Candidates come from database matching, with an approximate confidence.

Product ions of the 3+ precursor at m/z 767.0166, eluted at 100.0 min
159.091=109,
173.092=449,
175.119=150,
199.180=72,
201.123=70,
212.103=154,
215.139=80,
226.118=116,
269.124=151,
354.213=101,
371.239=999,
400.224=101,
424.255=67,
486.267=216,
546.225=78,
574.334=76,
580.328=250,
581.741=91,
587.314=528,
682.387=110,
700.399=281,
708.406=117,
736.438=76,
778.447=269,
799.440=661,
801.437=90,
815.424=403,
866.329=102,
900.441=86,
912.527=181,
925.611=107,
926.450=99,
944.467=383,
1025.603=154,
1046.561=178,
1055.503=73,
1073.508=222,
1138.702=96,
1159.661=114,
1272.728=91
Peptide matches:
  ASAFNSWFENAEEDLTDPVR selected as M+1 (confidence 90%)
Formula: C101H144N26O36
Monoisotopic mass: 2297.0237 Da
Intensity explained: 50%
Protein: Spectrin alpha chain, non-erythrocytic 1 (SPTAN1, Q13813)
Residues whose order the peaks leave open: A1-A11, P18-V19
Assignments:
159.091,imm(W)
175.119,y1
212.103,b3-H2O
215.139,internal LT
354.213,y3-NH3
371.239,y3
486.267,y4
587.314,y5
682.387,y6-H2O
700.399,y6
815.424,y7
926.450,y8-H2O
944.467,y8
1055.503,y9-H2O
1073.508,y9

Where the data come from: Organism: Homo sapiens. Conditions of this sample: material: lung tissue; clinical group: adjacent non-malignant lung tissue; method: nanoLC-MS/MS, Q Exactive Plus, data-dependent, label-free. Protein digestion was performed with trypsin. The technique used to fragment the peptides was HCD.